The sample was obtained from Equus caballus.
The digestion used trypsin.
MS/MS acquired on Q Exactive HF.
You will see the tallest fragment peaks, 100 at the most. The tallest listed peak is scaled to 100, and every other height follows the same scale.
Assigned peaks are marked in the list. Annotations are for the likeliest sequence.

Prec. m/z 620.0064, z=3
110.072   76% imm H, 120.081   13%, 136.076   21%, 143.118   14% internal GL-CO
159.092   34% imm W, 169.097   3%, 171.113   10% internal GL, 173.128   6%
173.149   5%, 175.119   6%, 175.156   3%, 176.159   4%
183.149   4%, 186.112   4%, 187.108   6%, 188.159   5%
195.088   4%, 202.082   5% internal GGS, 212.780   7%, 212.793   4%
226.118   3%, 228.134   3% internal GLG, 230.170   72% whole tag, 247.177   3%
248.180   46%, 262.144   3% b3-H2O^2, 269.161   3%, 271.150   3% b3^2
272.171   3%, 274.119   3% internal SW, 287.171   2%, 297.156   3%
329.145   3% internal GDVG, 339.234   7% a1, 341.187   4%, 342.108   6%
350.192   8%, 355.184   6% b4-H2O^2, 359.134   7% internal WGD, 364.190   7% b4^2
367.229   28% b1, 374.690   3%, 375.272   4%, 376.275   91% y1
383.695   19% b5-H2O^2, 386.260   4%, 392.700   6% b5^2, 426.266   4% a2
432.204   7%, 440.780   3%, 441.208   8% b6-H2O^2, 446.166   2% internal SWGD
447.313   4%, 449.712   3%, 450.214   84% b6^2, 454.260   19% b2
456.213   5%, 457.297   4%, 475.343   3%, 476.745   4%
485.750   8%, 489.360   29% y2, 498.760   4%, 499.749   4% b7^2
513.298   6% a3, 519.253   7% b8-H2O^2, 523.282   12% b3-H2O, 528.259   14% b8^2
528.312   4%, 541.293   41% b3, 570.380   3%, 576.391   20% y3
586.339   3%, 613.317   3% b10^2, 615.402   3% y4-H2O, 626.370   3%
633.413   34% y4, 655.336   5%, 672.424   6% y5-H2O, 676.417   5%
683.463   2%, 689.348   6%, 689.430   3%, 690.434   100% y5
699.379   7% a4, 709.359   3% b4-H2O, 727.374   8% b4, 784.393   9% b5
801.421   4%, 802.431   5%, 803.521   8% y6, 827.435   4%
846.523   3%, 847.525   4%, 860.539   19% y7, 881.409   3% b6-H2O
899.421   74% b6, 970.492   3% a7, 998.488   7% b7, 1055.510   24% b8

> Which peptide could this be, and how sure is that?
- [TMT6plex]-HSSWGDVGLGGSLK[TMT6plex]: 99%

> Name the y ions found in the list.
y1, y2, y3, y4, y5, y6 and y7.

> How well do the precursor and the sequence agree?
The expected m/z is 620.0123, making the error -9.5 ppm.